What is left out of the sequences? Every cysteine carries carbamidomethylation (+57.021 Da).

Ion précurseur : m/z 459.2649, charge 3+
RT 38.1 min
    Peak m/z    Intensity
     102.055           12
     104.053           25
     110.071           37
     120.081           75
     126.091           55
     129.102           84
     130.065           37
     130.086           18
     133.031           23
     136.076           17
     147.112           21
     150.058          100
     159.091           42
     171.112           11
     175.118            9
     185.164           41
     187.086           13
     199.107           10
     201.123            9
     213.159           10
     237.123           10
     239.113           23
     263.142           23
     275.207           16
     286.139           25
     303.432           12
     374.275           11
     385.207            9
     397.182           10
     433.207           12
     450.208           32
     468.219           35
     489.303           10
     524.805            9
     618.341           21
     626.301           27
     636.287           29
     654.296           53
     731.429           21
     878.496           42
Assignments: y1 +K at 147.112, y2 +K at 275.207, y3 +V at 374.275, y4 +D at 489.303, y5 +E at 618.341, y6 +L at 731.429, y7 +F at 878.496, y8++ +K[Acetyl] at 524.805, b2 +LV at 213.159, y1-H2O at 129.102, y1-NH3 at 130.086, a2 at 185.164, int VDK[Acetyl] at 385.207, int DK[Acetyl]F at 433.207, immonium E at 102.055, immonium F at 120.081, immonium K(ac)-NH3 at 126.091
Ranking:
* LVDK[Acetyl]FLEDVKK (90%)
Modified residues: acetylation on K4 | Chemical formula: C64H106N14O19 | Monoisotopic mass: 1374.7759 Da | Precursor error: -2.2 ppm | Bond coverage: 9 of 10 | Taxon: Homo sapiens | Observed mass: 1374.773 Da

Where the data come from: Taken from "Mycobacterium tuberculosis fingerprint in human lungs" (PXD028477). Species in the dataset: Homo sapiens and Mycobacterium tuberculosis H37Rv. Sample details: material: exhaled breath condensate; extract: total protein, trypsin digest. Protease: trypsin. MS instrument: Q Exactive HF-X.